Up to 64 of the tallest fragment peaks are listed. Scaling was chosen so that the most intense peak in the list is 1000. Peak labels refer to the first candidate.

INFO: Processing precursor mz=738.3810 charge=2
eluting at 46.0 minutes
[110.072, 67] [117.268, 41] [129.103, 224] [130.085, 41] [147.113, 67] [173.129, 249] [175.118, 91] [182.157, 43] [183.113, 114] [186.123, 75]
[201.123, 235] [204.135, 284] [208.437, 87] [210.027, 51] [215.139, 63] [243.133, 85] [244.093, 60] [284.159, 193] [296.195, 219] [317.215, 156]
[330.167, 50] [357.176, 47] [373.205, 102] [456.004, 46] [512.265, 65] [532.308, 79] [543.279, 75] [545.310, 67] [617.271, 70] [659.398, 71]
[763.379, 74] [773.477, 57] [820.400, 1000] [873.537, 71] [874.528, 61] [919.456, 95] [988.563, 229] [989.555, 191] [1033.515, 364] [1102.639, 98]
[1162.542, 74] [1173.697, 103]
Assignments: 820.400 [y8]; 1033.515 [y10]; 204.135 [y2]; 173.129 [a2]; 201.123 [b2]; 129.103 [y1-H2O]; 296.195 [b3-H2O]; 317.215 [y3]; 183.113 [b2-H2O]; 919.456 [y9]; 243.133 [internal LE]; 532.308 [y5]; 186.123 [y2-H2O]; 1162.542 [y11]; 763.379 [y7]; 147.113 [y1]; 215.139 [internal LE-CO]; 244.093 [internal EN]; 330.167 [internal SLE]; 357.176 [internal LEN]; 130.085 [y1-NH3]
Best candidate: ISLENVGC(+57.02)ASQIGK
Probability correct: 0.99
Mods: carbamidomethylation on C8
Chemical formula: C61H106N18O22S
Calculated monoisotopic mass: 1474.7450 Da
Backbone bonds with an ion: 10 of 13
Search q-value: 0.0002
From protein: Protein phosphatase Mn(2+)-dependent 1K (PPM1K, Q8N3J5)
Neutral mass: 1474.747 Da

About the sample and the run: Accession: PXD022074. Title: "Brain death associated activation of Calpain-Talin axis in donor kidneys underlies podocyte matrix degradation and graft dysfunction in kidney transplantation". The origin of the sample is Homo sapiens. The sample: run type: fraction series; material: kidney cortex biopsy, pooled; fraction: gel slice 16. Digestion: trypsin. Instrument used: Q Exactive HF.